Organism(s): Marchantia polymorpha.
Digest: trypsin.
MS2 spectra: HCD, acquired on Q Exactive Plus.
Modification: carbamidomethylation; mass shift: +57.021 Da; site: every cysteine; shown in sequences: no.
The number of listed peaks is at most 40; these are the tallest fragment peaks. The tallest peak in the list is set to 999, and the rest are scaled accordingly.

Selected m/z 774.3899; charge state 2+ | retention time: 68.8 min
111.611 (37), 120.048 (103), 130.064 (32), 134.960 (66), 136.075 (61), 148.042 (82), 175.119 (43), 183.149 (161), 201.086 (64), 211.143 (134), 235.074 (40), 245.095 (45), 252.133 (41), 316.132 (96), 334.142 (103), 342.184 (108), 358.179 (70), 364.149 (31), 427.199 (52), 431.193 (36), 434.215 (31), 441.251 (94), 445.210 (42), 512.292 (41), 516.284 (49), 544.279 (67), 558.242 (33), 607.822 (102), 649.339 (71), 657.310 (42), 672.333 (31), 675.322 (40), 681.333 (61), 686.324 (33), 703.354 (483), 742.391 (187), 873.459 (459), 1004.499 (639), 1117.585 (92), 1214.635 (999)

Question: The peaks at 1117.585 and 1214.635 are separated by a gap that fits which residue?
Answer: Observed 97.050, residue mass 97.053, matched to proline (P).

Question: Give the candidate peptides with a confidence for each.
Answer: VSM(+15.99)PIMVAPTAMQR, probability 0.99

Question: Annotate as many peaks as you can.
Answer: 175.119 y1; 183.149 internal-PI-CO; 211.143 internal-PI; 235.074 internal-SM(+15.99); 245.095 internal-M(+15.99)P; 316.132 b3-H2O; 334.142 b3; 342.184 internal-PIM; 358.179 internal-M(+15.99)PI; 431.193 b4; 434.215 y3; 441.251 internal-PIMV; 445.210 internal-SM(+15.99)PI; 512.292 internal-PIMVA; 516.284 a5; 544.279 b5; 607.822 y11(2+); 649.339 y12-CH4SO(2+); 657.310 b6-H2O; 672.333 y12-H2O(2+); 675.322 b6; 681.333 y12(2+); 686.324 y6-NH3; 703.354 y6; 742.391 precursor-CH4SO(2+); 873.459 y8; 1004.499 y9; 1117.585 y10; 1214.635 y11

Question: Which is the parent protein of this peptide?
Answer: (S)-2-hydroxy-acid oxidase (Mp_1g01210, A0AAF6AK88), residues 74 to 87; the same sequence is also encoded elsewhere (other genes: 1).